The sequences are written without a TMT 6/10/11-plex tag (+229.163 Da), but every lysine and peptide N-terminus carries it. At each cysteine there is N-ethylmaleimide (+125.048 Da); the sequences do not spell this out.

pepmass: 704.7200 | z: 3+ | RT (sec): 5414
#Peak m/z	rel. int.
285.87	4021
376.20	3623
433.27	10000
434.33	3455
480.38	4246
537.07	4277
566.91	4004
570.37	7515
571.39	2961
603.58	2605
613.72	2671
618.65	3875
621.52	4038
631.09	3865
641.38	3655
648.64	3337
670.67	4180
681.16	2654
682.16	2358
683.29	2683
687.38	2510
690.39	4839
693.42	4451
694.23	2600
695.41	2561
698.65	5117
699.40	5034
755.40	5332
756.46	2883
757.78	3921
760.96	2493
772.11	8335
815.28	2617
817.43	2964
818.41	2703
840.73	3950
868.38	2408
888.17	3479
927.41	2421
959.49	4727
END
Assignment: CMLDAALATLNAHGK (firm)
Molecular formula: C86[13C]8H156N22[15N]2O26S2; Error: +5.1 ppm; Bonds covered: 9 of 14; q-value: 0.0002; Neutral mass: 2111.138 Da; Residues the ladder does not order: C1-D4, A8-T9
Explained peaks: y1 376.20; y2 433.27; y3 570.37; y4 641.38; y5 755.40; y6 868.38; y11^2+ 648.64; b4 817.43; b6 959.49; b7^2+ 537.07; b12^2+ 772.11; b13^2+ 840.73; b9-H2O^2+ 613.72; parent-H2O^3+ 698.65; y2 iso1 434.33; y3 iso1 571.39; y5 iso1 756.46

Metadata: Taxon: Mus musculus. Digestion protease: trypsin. Instrument and fragmentation method: LTQ Orbitrap Velos, CID. MS2 resolution: low (0.5 m/z tolerance).